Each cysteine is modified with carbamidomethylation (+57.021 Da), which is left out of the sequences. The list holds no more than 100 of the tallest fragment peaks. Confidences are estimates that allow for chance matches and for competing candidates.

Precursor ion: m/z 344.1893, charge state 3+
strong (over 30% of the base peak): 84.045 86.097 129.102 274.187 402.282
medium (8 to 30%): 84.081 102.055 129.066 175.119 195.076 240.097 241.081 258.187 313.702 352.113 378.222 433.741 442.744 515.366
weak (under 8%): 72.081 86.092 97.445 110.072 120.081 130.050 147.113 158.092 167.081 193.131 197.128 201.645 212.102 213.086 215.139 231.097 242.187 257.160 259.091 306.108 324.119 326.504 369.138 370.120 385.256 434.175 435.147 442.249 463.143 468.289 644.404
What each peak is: 72.081 [Imm-V], 84.045 [Imm-E-H2O], 84.081 [Imm-K-NH3], 86.097 [Imm-L/I], 102.055 [a1], 158.092 [y1-NH3], 175.119 [y1], 193.131 [y3-NH3^2], 201.645 [y3^2], 231.097 [int(EE-CO)], 240.097 [b2-H2O], 241.081 [b2-NH3], 242.187 [int(LK)], 257.160 [y2-NH3], 258.187 [y4^2], 259.091 [int(EE)], 274.187 [y2], 313.702 [y5-H2O^2], 369.138 [b3-H2O], 370.120 [b3-NH3], 378.222 [y6-H2O^2], 385.256 [y3-NH3], 402.282 [y3], 442.249 [y7-H2O^2], 442.744 [y7-NH3^2], 515.366 [y4], 644.404 [y5]
Plausible peptides:
* EQEELKVR (confidence 99%)
Elemental formula: C43H75N13O16
Calculated monoisotopic mass: 1029.5455 Da
Matched intensity: 76%
Bonds covered: 5 of 7
Precursor neutral mass: 1029.546 Da
Order taken from the database: E1-E3

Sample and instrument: Proteins were digested with trypsin. These spectra were measured on Q Exactive Plus.